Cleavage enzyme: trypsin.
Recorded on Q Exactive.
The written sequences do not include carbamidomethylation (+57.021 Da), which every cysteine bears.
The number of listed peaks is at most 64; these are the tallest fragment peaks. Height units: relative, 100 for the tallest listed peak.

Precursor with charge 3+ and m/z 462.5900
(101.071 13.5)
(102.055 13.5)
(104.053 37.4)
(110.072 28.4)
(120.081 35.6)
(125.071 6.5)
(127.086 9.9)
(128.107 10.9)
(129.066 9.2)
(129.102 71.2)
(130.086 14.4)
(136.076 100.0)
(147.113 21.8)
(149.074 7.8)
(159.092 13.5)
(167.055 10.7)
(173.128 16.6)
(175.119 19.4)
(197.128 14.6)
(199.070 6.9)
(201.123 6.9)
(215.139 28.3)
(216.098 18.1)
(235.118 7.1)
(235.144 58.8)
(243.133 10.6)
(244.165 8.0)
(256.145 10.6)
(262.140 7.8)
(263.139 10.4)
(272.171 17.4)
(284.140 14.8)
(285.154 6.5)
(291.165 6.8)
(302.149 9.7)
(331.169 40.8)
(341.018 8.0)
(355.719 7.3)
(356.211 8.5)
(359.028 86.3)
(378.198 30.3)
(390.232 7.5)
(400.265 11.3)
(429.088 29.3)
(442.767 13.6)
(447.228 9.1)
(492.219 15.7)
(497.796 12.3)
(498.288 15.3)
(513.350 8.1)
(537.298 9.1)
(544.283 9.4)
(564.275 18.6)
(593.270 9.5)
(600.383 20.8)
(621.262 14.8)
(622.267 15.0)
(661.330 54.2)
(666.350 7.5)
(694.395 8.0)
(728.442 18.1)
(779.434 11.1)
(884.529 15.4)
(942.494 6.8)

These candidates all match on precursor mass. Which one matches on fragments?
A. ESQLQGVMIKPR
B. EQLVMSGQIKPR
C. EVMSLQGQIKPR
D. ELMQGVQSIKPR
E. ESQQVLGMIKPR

ELMQGVQSIKPR, listed as D. Matched b and y ions stand at 4 for A, 4 for B, 4 for C, 9 for D and 4 for E.

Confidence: near certain, 99%
Ion assignments:
- y1, 175.12
- y2, 272.17
- y3, 400.27
- y4, 513.35
- y5, 600.38
- y6, 728.44
- y8, 884.53
- y8^2, 442.77
- b2, 243.13
- y6-H2O^2, 355.72
- y6-NH3^2, 356.21
- y9-H2O^2, 497.80
- y9-NH3^2, 498.29
- a1, 102.06
- a2, 215.14
- internal QGV, 285.15
- imm. Q, 101.07
- imm. M, 104.05